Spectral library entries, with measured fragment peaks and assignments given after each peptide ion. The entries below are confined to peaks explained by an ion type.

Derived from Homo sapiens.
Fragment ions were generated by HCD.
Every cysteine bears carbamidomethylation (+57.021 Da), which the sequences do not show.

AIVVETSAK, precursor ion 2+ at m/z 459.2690
m=129.10 h=20 <y1-H2O>
m=130.09 h=2 <y1-NH3>
m=147.11 h=8 <y1>
m=157.13 h=100 <a2>
m=171.15 h=16 <int. VV-CO>
m=185.13 h=46 <b2>
m=199.15 h=8 <int. VV>
m=201.12 h=2 <y2-NH3>
m=218.15 h=3 <y2>
m=229.12 h=2 <int. VE>
m=284.20 h=4 <b3>
m=305.18 h=7 <y3>
m=406.23 h=18 <y4>
m=450.26 h=9 <p-H2O++>
m=517.26 h=12 <y5-H2O>
m=535.27 h=39 <y5>
m=616.33 h=2 <y6-H2O>
m=634.34 h=47 <y6>
m=715.40 h=4 <y7-H2O>
m=733.41 h=63 <y7>
Chance of being right: 99%